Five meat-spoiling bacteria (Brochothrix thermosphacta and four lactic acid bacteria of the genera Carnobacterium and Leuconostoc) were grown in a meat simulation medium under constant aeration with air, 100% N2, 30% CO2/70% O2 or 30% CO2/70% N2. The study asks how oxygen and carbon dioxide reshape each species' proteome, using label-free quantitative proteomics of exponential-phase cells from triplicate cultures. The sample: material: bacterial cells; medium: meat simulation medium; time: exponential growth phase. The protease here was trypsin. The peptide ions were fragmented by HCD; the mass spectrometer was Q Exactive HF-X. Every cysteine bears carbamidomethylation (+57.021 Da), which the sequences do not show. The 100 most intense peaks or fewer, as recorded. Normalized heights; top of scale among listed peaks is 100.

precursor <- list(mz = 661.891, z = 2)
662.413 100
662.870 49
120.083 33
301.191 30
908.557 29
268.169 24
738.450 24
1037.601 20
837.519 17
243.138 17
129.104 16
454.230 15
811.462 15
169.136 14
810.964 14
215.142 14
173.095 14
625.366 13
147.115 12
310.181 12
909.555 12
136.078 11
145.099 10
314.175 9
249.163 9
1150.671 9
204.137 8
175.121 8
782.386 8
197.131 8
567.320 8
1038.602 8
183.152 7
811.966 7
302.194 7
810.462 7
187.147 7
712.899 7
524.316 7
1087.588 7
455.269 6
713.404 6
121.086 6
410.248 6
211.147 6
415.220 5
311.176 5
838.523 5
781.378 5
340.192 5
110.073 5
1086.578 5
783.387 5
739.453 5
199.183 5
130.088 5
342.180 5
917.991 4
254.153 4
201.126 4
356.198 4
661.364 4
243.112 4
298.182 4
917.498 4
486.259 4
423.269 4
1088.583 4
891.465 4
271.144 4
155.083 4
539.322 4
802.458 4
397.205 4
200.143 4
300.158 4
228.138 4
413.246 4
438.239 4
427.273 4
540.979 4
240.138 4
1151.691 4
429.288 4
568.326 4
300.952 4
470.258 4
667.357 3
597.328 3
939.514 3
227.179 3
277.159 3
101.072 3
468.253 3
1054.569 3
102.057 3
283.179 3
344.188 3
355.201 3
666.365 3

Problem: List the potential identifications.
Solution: ATLEAVITTIYK
Chance of being right: 99%

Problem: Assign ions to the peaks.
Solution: Imm-E at 102.057 | y1-H2O at 129.104 | y1-NH3 at 130.088 | Imm-Y at 136.078 | a2 at 145.099 | y1 at 147.115 | b2-H2O at 155.083 | b2 at 173.095 | b3-H2O at 268.169 | int(EAV) at 300.158 | y2 at 310.181 | int(LEA) at 314.175 | int(TLE) at 344.188 | int(LEAV) at 413.246 | b4 at 415.220 | y3 at 423.269 | b5-H2O at 468.253 | b5 at 486.259 | y4 at 524.316 | b6-H2O at 567.320 | b6-H2O iso1 at 568.326 | y5 at 625.366 | y6 at 738.450 | y6 iso1 at 739.453 | y7 at 837.519 | y7 iso1 at 838.523 | y8 at 908.557 | y8 iso1 at 909.555 | y9 at 1037.601 | y9 iso1 at 1038.602
Probably co-isolated: VGNALPLENIPVGTVIHNIEMKPGK/4 at m/z 660.88, with y2 at 204.137 | b3 at 271.144 | y3 at 301.191 | b4 at 342.180 | y4 at 429.288 | b5 at 455.269 | y7 at 802.458